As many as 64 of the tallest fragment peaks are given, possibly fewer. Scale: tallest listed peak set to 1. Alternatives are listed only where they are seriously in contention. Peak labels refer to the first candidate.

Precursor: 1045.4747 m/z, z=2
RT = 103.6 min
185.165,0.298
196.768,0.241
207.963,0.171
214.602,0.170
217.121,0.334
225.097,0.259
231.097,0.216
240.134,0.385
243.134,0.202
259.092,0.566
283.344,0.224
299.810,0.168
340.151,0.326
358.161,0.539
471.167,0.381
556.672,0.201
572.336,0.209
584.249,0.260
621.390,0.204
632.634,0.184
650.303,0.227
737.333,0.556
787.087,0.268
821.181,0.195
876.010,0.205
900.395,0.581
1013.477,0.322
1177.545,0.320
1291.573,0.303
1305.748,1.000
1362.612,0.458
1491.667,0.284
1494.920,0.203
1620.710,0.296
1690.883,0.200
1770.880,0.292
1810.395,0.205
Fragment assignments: 231.097 (a2); 259.092 (b2); 340.151 (b3-H2O); 358.161 (b3); 650.303 (y6); 737.333 (y7); 900.395 (y8); 1013.477 (y9); 1291.573 (y11); 1362.612 (y12)
ID: EEVLEQADYLYSSAESEK
Chance of being right: 90%
Modifications: none | Formula: C90H136N20O37 | Matched intensity: 36% | Bonds covered: 8 of 17 | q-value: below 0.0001 | Order taken from the database: L4-Q6, D8-Y9, S13-K18

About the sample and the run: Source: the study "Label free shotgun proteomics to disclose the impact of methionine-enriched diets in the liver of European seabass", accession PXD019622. Sample species: Dicentrarchus labrax. Sample details: material: liver; time: 85 days of feeding. Cleaved with trypsin. Spectra were acquired on Q Exactive.